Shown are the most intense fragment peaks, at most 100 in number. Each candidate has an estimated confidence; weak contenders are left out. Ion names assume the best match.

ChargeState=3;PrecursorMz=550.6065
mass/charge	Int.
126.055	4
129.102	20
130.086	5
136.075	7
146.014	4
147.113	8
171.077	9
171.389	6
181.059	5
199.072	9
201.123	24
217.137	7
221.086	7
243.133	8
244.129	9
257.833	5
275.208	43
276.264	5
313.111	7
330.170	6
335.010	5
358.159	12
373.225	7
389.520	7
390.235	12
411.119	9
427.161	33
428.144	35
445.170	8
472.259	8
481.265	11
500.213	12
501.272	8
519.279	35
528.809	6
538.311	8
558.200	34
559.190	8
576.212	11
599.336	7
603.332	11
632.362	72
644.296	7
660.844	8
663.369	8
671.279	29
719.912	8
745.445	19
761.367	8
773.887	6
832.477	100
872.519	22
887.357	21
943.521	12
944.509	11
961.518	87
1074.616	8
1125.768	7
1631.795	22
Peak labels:
| m/z | ion |
|---|---|
| 129.102 | y1-H2O |
| 130.086 | y1-NH3 |
| 147.113 | y1 |
| 199.072 | b2-NH3 |
| 201.123 | internal SL |
| 243.133 | internal IE |
| 244.129 | internal DK |
| 275.208 | y2 |
| 313.111 | b3-NH3 |
| 358.159 | internal LED |
| 373.225 | y6++ |
| 390.235 | y3 |
| 427.161 | b4-H2O |
| 428.144 | b4-NH3 |
| 445.170 | b4 |
| 472.259 | y8-H2O++ |
| 481.265 | y8++ |
| 501.272 | y4-H2O |
| 519.279 | y4 |
| 528.809 | y9-H2O++ |
| 558.200 | b5-H2O |
| 559.190 | b5-NH3 |
| 576.212 | b5 |
| 603.332 | y10++ |
| 632.362 | y5 |
| 660.844 | y11++ |
| 671.279 | b6-H2O |
| 745.445 | y6 |
| 761.367 | y13++ |
| 832.477 | y7 |
| 887.357 | b8-H2O |
| 943.521 | y8-H2O |
| 944.509 | y8-NH3 |
| 961.518 | y8 |
| 1074.616 | y9 |
Putative IDs: {"QSNDMIESLLEDKK": "99%"}
Modifications: none | Elemental formula: C68H116N18O27S | Calculated monoisotopic mass: 1648.7978 Da | Precursor error: -0.1 ppm | Intensity explained: 79% | Bonds covered: 12 of 13 | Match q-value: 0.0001 | Protein: Rab GTPase-binding effector protein 1 isoform X1 (LOC113502180, A0A7E5WFD3) | Protein positions: 442-455 | Observed mass: 1648.798 Da | Order taken from the database: S2-N3

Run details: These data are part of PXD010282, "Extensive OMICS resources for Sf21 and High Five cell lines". Organisms in this study: Spodoptera frugiperda and Trichoplusia ni. Sample conditions: strain: High Five; material: cells; extract: tryptic peptides, high pH reversed-phase prefractionated; method: MaxQuant Andromeda peak list, HCD FTMS. Proteins were digested with trypsin. Where isotope peaks gave a fragment's charge, it was converted to its singly charged m/z.